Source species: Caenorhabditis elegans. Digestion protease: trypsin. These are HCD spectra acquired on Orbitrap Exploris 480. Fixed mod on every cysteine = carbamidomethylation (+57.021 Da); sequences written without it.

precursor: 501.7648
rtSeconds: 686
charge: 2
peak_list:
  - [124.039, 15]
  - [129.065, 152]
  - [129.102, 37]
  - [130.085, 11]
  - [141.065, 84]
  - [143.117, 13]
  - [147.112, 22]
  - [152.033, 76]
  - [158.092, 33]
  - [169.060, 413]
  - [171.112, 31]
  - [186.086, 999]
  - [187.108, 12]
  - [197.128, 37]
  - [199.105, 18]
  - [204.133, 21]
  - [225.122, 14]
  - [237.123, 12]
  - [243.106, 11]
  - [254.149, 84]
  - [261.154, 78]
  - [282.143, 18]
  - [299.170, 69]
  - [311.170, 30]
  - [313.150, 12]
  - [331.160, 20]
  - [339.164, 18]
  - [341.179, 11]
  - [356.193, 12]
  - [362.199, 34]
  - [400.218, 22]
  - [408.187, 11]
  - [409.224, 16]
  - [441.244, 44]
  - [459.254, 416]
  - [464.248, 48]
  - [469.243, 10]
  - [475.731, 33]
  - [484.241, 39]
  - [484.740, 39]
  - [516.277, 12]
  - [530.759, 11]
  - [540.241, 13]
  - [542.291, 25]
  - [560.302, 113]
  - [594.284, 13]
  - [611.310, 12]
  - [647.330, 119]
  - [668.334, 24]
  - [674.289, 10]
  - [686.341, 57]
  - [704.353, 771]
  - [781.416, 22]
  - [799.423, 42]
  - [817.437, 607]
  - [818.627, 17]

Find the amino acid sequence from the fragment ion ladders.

Neutral mass 1001.515 Da (precursor m/z 501.7648, 2+).

We read the y series from the C-terminus, starting from water plus a proton (19.018):
y1 147.112: +128.094 = K
y2 204.133: +57.021 = G
y3 261.154: +57.021 = G
y4 362.199: +101.045 = T
y5 459.254: +97.055 = P
y6 560.302: +101.048 = T
y7 647.330: +87.028 = S
y8 704.353: +57.023 = G
y9 817.437: +113.084 = L/I
Taking the last y ion from MH+ leaves 185.09 = a gap that could be A + N, or G + Q

b ladder as read from the N-terminus, with a proton (1.007) as the base:
b2 186.086: +185.079 = a gap that could be A + N, or G + Q
b3 299.170: +113.084 = L/I
b4 356.193: +57.023 = G

Reading, N- to C-terminus: [185.079 Da]LGSTPTGGK (unresolved stretches are given as masses). L stands for leucine or isoleucine, which have the same mass.

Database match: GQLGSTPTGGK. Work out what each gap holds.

GQ accounts for the 185.079 gap (calc. 185.080).
Its calculated mass is 1001.514 Da, and the precursor gives 1001.515.

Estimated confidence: almost certain, 99%
Interpreted peaks: 129.102 y1-H2O; 130.085 y1-NH3; 143.117 int(LG-CO); 147.112 y1; 158.092 a2; 169.060 b2-NH3; 171.112 int(LG); 186.086 b2; 187.108 y2-NH3; 199.105 int(TP); 204.133 y2; 261.154 y3; 282.143 b3-NH3; 299.170 b3; 313.150 int(PTGG); 339.164 b4-NH3; 356.193 b4; 362.199 y4; 400.218 y9-H2O 2+; 409.224 y9 2+; 441.244 y5-H2O; 459.254 y5; 464.248 y10-H2O 2+; 542.291 y6-H2O; 560.302 y6; 647.330 y7; 686.341 y8-H2O; 704.353 y8; 799.423 y9-H2O; 817.437 y9